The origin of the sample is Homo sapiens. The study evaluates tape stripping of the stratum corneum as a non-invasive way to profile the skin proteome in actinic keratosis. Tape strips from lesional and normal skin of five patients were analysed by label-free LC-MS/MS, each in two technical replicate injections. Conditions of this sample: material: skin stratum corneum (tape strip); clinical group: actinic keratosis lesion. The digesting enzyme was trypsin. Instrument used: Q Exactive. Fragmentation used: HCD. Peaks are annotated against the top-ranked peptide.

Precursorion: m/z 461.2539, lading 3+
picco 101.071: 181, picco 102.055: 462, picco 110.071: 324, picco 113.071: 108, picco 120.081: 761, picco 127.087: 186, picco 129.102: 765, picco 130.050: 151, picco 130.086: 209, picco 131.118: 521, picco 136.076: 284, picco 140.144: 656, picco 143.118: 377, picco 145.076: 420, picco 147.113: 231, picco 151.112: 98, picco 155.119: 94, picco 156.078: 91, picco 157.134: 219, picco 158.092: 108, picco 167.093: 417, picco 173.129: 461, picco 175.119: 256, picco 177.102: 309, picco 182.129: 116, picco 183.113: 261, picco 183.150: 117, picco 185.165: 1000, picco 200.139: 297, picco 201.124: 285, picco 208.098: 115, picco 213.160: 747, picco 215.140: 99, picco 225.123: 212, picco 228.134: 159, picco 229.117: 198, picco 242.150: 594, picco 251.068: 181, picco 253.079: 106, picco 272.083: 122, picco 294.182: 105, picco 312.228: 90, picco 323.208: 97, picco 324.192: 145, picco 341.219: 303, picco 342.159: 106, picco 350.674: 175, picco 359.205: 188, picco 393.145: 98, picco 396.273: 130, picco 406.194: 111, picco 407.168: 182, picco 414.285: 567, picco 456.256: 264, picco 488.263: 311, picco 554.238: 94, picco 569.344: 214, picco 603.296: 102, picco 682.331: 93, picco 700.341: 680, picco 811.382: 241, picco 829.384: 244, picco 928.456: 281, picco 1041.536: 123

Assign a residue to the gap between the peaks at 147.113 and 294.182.
That is a gap of 147.069, so it matches phenylalanine (F) (residue mass 147.068).

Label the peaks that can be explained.
101.071 is immonium Q | 102.055 is immonium E | 110.071 is immonium H | 120.081 is immonium F | 129.102 is y(1)-H2O | 130.086 is y(1)-NH3 | 147.113 is y(1) | 225.123 is b(2)-NH3 | 242.150 is b(2) | 294.182 is y(2) | 312.228 is int VLV | 323.208 is b(3)-H2O | 324.192 is b(3)-NH3 | 341.219 is b(3) | 342.159 is y(5)-NH3++ | 350.674 is y(5)++ | 406.194 is y(6)-H2O++ | 407.168 is int PDH[Carbamidomethyl] | 488.263 is y(3) | 554.238 is int PDH[Carbamidomethyl]F | 603.296 is y(4) | 682.331 is y(5)-H2O | 700.341 is y(5) | 811.382 is y(6)-H2O | 829.384 is y(6) | 928.456 is y(7) | 1041.536 is y(8)

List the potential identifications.
IQVLVEPDH[Carbamidomethyl]FK [0.90]

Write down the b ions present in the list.
b2 and b3.

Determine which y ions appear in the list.
y1, y2, y3, y4, y5, y6, y7 and y8.

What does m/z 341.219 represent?
m/z 341.219 is identified as b(3), representing the first 3 residues (IQV), charge 1+.

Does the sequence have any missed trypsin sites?
Zero missed sites.